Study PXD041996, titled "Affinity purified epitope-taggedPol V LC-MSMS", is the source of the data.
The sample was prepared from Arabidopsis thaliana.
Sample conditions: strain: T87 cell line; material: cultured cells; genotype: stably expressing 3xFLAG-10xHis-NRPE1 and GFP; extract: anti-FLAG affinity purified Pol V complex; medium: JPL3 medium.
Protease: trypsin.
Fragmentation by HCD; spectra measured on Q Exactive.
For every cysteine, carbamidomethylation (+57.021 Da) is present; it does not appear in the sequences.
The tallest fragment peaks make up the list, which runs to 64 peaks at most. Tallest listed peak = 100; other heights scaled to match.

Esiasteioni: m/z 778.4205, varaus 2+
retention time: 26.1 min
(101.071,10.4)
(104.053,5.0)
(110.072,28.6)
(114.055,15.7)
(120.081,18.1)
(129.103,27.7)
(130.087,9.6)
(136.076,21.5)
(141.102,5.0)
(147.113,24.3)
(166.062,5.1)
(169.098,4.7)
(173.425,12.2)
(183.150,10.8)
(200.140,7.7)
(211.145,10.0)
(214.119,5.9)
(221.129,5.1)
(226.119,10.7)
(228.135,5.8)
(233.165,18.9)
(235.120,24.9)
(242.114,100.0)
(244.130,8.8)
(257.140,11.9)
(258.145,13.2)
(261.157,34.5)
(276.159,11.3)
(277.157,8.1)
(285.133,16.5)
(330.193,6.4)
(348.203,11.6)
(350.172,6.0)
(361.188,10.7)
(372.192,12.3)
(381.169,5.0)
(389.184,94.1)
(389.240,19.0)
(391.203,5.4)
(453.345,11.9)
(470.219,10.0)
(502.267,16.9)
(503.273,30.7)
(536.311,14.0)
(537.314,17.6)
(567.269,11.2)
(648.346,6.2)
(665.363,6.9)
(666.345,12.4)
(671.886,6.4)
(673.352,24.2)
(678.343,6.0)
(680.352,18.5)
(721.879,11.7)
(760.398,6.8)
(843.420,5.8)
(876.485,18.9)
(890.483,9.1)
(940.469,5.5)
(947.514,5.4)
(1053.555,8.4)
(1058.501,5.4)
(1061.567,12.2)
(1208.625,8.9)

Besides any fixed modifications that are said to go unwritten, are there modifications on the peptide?
No, there is none to report.

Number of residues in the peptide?
Residues: 13.

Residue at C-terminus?
K = lysine.

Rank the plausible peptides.
IPHFNAPIYLENK (99%)

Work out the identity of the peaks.
immonium H 110.072
immonium F 120.081
y1-H2O 129.103
y1-NH3 130.087
immonium Y 136.076
y1 147.113
a2 183.150
b2 211.145
y2-NH3 244.130
y2 261.157
b3-H2O 330.193
b3 348.203
y3-H2O 372.192
int HFNA 470.219
int PHFNA 567.269
b11++ 648.346
y5 666.345
y11++ 673.352
b6 680.352
y12++ 721.879
y7 876.485
b8 890.483
y8 947.514
b9 1053.555
y9 1061.567
y10 1208.625

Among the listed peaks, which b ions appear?
b2, b3, b6, b8, b9 and b11.

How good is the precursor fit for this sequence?
Computed m/z 778.4170, giving +4.5 ppm error.

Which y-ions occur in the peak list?
y1, y2, y5, y7, y8, y9, y10, y11 and y12.

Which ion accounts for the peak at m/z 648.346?
m/z 648.346, ion b11++, the first 11 residues (IPHFNAPIYLE), charge 2+.